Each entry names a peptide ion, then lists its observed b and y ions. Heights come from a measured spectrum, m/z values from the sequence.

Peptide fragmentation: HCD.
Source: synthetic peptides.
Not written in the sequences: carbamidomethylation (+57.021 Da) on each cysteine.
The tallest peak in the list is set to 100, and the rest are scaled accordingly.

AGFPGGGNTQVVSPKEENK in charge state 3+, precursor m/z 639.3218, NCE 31
129.066; 4 b2
147.113; 6 y1
261.156; 17 y2
276.134; 9 b3
372.698; 9 y6++
390.198; 4 y3
416.214; 7 y7++
465.748; 6 y8++
515.282; 4 y9++
519.241; 7 y4
629.836; 4 y11++
647.336; 4 y5
686.857; 2 y12++
715.368; 4 y13++
743.878; 15 y14++
744.389; 44 y6
763.884; 7 b16++
772.389; 52 y15++
820.916; 100 y16++
831.421; 44 y7
930.489; 33 y8
1029.557; 15 y9
1157.616; 4 y10

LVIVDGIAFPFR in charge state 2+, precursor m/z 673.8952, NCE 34
175.119; 7 y1
213.160; 75 b2
326.244; 22 b3
419.240; 13 y3
511.277; 1 y9++
566.309; 9 y4
637.346; 18 y5
750.430; 7 y6
807.451; 38 y7
922.478; 100 y8
1021.547; 60 y9
1134.631; 33 y10

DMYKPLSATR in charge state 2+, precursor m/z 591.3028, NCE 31
175.119; 5 y1
247.075; 15 b2
322.690; 3 y6++
347.204; 1 y3
386.737; 9 y7++
410.138; 3 b3
434.236; 3 y4
468.269; 4 y8++
533.789; 5 y9++
547.320; 2 y5
644.373; 100 y6
772.468; 14 y7
935.531; 9 y8

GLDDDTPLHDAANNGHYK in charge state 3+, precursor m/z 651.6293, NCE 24
171.113; 19 b2
286.140; 7 b3
310.176; 1 y2
401.167; 2 b4
516.194; 2 b5
563.755; 2 y10++
617.241; 2 b6
668.823; 19 y12++
719.347; 13 y13++
732.342; 2 y6
776.861; 14 y14++
803.379; 1 y7
834.374; 24 y15++
874.417; 1 y8
891.888; 100 y16++
989.444; 2 y9
1126.502; 1 y10

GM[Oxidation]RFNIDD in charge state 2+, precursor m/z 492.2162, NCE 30
134.045; 43 y1
205.064; 14 b2
249.072; 100 y2
311.642; 16 b5++
361.165; 9 b3
425.697; 12 b7++
508.234; 12 b4
622.277; 87 b5
623.267; 31 y5
735.361; 64 b6
850.388; 21 b7